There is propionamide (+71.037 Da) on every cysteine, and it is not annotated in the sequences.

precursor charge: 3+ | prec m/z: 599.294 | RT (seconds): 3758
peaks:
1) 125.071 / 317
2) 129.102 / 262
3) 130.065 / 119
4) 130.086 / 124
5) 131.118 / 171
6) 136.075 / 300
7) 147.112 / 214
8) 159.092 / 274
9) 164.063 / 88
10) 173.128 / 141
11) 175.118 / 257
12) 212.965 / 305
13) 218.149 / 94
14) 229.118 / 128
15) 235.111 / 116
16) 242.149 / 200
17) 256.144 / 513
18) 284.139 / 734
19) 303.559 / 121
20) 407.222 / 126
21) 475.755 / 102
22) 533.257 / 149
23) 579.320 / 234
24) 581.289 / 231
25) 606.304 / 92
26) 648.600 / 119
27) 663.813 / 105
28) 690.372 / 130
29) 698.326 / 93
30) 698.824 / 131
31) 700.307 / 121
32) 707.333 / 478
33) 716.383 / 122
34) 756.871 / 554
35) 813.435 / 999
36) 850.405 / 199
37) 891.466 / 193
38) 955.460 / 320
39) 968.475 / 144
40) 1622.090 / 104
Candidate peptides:
1) PWVSDFNHPHYLAGR (confidence 0.99)
Mods: none | Backbone bonds with an ion: 9 of 14 | Protein: Cytosolic non-specific dipeptidase (CNDP2, Q3ZC84) | Location: 384-398 | Organism: Bos taurus
Marked peaks: Y immonium (136.075), W immonium (159.092), y1 (175.118), int. LAG (242.149), a2 (256.144), b2 (284.139), y7++ (407.222), y8++ (475.755), y5 (579.320), y10++ (606.304), y11++ (663.813), y12-H2O++ (698.326), y12-NH3++ (698.824), y12++ (707.333), y6 (716.383), y13++ (756.871), y7 (813.435)

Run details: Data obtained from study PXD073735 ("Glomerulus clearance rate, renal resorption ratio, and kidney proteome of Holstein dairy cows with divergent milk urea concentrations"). The analysed material came from Bos taurus. The sample: strain: German Holstein; material: kidney cortex and medulla; medium: total mixed ration, 15% crude protein. Digestion protease: trypsin. The instrument in this experiment was Q Exactive HF.